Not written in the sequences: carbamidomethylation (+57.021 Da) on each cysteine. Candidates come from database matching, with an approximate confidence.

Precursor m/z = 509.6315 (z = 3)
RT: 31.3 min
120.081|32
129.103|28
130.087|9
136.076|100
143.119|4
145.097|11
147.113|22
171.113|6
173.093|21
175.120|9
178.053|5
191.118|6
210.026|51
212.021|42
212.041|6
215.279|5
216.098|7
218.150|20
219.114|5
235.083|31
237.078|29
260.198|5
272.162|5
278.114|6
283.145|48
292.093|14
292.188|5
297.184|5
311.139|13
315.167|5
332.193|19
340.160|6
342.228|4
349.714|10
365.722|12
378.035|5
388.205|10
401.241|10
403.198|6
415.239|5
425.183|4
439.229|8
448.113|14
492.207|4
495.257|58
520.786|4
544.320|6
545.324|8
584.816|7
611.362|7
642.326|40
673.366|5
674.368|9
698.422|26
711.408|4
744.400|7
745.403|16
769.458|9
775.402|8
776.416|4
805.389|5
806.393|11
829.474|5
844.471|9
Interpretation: RGKPTAFAPNQVIK
Conf.: confident
Mods: none
Cleavages seen: 8 of 13
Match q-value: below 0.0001
Source protein: peptidylprolyl isomerase (FKB11, D8LFF7)
Position in protein: 87-100
Species: Ectocarpus siliculosus
Neutral mass: 1525.873 Da
Order not fixed by the main ion series: R1-K3, P4-A6, P9-N10
Fragment matches: {"imm. F": 120.081, "y1-H2O+": 129.103, "y6+": 698.422, "y1+": 147.113, "y6++": 349.714, "y1-NH3+": 130.087, "y7+": 769.458, "b11++": 584.816, "b6+": 611.362, "b8++": 415.239, "b8+": 829.474, "y2+": 260.198, "b6-H2O++": 297.184, "b10++": 520.786, "b3+": 342.228}
Further peaks fit a co-eluting peptide: TAVAEGLAQR/2 at m/z 508.28, with b2+ 173.093, y1+ 175.120, b3+ 272.162, y5+ 544.320, y6+ 673.366, y7+ 744.400

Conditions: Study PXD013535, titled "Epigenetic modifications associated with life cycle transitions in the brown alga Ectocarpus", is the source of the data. Organism(s): Ectocarpus siliculosus. Recorded for this sample: strain: Ec32; material: histones from isolated nuclei; extract: acid-extracted histones, SDS-PAGE gel band, protease digest. The protease used was trypsin. Fragment spectra were generated by HCD and measured on Q Exactive HF-X.